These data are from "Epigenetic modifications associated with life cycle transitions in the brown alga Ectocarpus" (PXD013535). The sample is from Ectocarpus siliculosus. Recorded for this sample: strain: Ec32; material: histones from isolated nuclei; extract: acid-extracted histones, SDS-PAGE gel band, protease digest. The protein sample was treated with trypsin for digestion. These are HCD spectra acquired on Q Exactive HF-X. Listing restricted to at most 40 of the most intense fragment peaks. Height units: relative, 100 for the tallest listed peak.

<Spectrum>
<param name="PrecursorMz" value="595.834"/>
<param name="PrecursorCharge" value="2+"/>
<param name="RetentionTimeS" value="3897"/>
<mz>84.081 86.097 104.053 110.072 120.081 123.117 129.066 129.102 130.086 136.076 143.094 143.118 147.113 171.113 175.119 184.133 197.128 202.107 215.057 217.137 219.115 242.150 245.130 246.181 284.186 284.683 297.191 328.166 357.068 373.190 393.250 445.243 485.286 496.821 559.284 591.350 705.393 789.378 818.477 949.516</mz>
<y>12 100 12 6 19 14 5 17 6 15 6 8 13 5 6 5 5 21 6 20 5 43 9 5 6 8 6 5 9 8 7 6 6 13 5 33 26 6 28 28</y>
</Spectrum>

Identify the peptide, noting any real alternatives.
* AGIMLNPTFVK (confidence 99%)

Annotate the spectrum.
147.11 → y1+
246.18 → y2+
393.25 → y3+
591.35 → y5+
705.39 → y6+
818.48 → y7+
949.52 → y8+
129.07 → b2+
242.15 → b3+
373.19 → b4+
129.10 → y1-H2O+
130.09 → y1-NH3+
143.12 → int. GI-CO
171.11 → int. GI
217.14 → int. IM-CO
245.13 → int. IM
445.24 → int. PTFV
84.08 → immonium K-NH3
86.10 → immonium L/I
104.05 → immonium M
120.08 → immonium F

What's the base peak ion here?
mz=86.097; ion=immonium L/I; description=the immonium ion of leucine or isoleucine

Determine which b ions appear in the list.
b2, b3 and b4.

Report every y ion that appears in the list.
y1, y2, y3, y5, y6, y7 and y8.

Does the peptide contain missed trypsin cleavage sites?
No site was missed.